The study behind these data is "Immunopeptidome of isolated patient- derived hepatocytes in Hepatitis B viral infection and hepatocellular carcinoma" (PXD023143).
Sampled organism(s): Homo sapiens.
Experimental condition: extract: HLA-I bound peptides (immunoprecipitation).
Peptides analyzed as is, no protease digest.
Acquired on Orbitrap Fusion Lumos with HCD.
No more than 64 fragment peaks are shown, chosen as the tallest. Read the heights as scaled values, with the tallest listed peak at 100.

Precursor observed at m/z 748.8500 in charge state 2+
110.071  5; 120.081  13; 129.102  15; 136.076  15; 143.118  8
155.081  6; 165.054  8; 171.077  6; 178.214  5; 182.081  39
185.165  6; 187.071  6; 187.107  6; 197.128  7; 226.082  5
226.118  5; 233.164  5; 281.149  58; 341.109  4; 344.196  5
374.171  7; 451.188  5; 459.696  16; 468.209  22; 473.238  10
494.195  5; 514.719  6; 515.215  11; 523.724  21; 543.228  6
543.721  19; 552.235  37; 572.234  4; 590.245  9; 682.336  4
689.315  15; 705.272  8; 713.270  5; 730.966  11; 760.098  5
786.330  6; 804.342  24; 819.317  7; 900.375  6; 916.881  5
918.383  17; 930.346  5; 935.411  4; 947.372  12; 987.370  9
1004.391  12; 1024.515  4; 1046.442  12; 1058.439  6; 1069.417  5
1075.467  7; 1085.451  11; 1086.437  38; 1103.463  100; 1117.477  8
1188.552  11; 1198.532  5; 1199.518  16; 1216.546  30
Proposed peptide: VPFESEDNQGIVY
How sure: 90%
Not ruled out: PVFESEDNQGIVY (confidence 10%)
Two adjacent residues could be the other way round.
Modifications: none; Chemical formula: C67H97N15O24; Calculated mass: 1495.6831 Da; Cleavages seen: 10 of 12; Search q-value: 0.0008; Source protein: Protein flightless-1 homolog (FLII, Q13045); Location: 1090-1102
Labelled peaks, assuming the first: {"imm(F)": 120.081, "imm(Y)": 136.076, "y1": 182.081, "b2": 197.128, "y2": 281.149, "b3": 344.196, "internal-PFE": 374.171, "b4": 473.238, "internal-PFESE": 590.245, "b6": 689.315, "internal-PFESED": 705.272, "b7-H2O": 786.330, "b7": 804.342, "b8-H2O": 900.375, "b8": 918.383, "b9": 1046.442, "a10": 1075.467, "b10-H2O": 1085.451, "b10-NH3": 1086.437, "b10": 1103.463, "a11": 1188.552, "b11-H2O": 1198.532, "b11-NH3": 1199.518, "b11": 1216.546}